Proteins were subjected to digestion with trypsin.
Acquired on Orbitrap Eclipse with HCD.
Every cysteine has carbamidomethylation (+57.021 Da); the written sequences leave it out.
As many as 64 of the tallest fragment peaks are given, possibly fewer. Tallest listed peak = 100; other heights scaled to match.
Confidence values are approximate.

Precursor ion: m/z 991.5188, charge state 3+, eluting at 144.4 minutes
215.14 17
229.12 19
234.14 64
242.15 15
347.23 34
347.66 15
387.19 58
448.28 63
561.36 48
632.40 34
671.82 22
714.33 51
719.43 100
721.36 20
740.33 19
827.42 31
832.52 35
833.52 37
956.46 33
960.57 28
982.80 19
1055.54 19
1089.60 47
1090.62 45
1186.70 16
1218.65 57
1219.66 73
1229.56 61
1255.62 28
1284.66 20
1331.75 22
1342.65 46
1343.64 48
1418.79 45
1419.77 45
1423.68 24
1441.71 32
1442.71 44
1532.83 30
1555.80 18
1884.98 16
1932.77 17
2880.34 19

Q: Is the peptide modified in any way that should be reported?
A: Modifications to report: none.

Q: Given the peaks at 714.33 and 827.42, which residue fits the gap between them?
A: The difference is 113.09, which corresponds to leucine or isoleucine (L/I), residue mass 113.08.

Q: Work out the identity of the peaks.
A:
y2 234.14
y3 347.23
y4 448.28
y5 561.36
y6 632.40
y7 719.43
y8 832.52
y9 960.57
y10 1089.60
y11 1218.65
y12 1331.75
y13 1418.79
b4 387.19
b7 714.33
b8 827.42
b9 956.46
b12 1229.56
b13 1342.65
b14 1441.71
y24-H2O(2+) 1284.66
b14-H2O 1423.68
internal-LT 215.14
internal-LD 229.12
internal-QL 242.15
y8+i 833.52
y11+i 1219.66
b13+i 1343.64
b14+i 1442.71

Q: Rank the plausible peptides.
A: SALDPTELESEGLVLSLEEQLSALTLSK [0.99]

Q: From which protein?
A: Transcription termination factor 2 (Ttf2, A0A8C2LKP0), residues 888 to 915 (other genes whose proteins hold it: 1).

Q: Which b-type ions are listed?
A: b4, b7, b8, b9, b12, b13 and b14.